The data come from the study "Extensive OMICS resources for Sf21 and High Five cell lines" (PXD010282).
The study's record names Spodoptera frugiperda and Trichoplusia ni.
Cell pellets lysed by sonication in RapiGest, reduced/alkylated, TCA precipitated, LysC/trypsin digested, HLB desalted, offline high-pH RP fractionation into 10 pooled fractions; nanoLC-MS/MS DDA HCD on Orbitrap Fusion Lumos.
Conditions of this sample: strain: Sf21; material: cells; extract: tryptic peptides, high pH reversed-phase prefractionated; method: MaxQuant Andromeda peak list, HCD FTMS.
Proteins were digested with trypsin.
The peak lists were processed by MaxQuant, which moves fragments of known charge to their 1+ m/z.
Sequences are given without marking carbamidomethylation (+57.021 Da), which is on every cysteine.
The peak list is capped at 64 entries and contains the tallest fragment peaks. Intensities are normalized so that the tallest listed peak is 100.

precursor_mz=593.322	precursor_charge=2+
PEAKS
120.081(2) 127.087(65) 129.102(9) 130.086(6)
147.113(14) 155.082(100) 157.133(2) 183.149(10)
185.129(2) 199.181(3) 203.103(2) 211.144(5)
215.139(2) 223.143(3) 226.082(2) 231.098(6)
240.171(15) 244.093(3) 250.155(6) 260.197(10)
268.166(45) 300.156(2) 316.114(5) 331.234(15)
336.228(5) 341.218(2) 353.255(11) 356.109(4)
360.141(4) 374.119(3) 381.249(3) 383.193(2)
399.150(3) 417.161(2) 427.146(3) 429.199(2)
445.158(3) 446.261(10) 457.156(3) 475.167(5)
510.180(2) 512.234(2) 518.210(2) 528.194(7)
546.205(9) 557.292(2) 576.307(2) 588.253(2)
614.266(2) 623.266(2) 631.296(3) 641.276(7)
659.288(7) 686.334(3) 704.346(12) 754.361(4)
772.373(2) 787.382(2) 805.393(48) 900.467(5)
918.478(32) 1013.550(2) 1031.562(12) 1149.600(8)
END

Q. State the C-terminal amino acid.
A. Lysine, symbol K.

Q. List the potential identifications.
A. GPLLTEEDALK (0.99)

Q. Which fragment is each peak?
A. 147.113 is y(1); 260.197 is y(2); 331.234 is y(3); 446.261 is y(4); 704.346 is y(6); 805.393 is y(7); 918.478 is y(8); 1031.562 is y(9); 155.082 is b(2); 268.166 is b(3); 381.249 is b(4); 129.102 is y(1)-H2O; 130.086 is y(1)-NH3; 557.292 is y(5)-H2O; 686.334 is y(6)-H2O; 787.382 is y(7)-H2O; 900.467 is y(8)-H2O; 1013.550 is y(9)-H2O; 250.155 is b(3)-H2O; 127.087 is a(2); 240.171 is a(3); 353.255 is a(4); 157.133 is internal-AL-CO; 183.149 is internal-PL-CO; 185.129 is internal-AL; 203.103 is internal-TE-CO; 211.144 is internal-PL; 215.139 is internal-LT; 231.098 is internal-TE; 300.156 is internal-DAL; 316.114 is internal-EDA; 356.109 is internal-EED-H2O; 360.141 is internal-TEE; 374.119 is internal-EED; 429.199 is internal-EDAL; 445.158 is internal-EEDA; 475.167 is internal-TEED

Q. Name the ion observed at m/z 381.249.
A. The peak at m/z 381.249 is the ion b(4), which here means the first 4 residues (GPLL), charge 1+.

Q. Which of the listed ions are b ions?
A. b2, b3 and b4.